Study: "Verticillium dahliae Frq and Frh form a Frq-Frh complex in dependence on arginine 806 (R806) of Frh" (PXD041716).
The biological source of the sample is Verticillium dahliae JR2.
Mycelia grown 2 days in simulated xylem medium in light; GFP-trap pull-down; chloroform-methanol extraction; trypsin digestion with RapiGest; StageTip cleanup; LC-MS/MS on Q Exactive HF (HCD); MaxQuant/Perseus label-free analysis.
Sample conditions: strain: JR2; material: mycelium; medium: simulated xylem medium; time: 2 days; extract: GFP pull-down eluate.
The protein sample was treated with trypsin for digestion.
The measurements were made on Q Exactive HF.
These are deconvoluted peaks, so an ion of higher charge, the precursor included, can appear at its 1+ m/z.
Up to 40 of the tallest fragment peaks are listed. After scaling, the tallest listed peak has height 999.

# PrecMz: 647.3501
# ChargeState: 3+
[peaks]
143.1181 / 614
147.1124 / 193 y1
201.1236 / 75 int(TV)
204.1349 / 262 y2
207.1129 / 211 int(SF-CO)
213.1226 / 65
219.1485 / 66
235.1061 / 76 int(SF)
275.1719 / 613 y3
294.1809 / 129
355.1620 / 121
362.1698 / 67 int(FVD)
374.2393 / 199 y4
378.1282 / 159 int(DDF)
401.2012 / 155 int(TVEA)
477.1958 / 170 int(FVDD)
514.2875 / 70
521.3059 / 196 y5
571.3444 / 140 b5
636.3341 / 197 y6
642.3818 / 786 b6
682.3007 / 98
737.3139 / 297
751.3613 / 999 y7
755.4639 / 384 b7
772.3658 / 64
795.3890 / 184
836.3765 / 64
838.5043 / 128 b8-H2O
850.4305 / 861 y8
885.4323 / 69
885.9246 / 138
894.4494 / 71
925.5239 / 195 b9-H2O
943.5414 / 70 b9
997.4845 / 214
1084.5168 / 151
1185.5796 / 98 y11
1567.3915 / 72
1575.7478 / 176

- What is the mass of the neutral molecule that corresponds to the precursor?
  Result 1939.028 Da; calc: (m/z − 1.00728) × 3.

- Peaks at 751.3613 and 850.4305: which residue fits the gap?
  Peak-to-peak difference 99.0692; matches valine (V), residue mass 99.0684.

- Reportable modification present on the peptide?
  Modifications to report: none.

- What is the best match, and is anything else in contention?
  KITVEAITSFVDDFVAGK (0.99)

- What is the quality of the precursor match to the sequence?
  The computed m/z is 647.3507; the error is therefore -0.9 ppm.

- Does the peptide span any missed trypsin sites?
  1: after K1.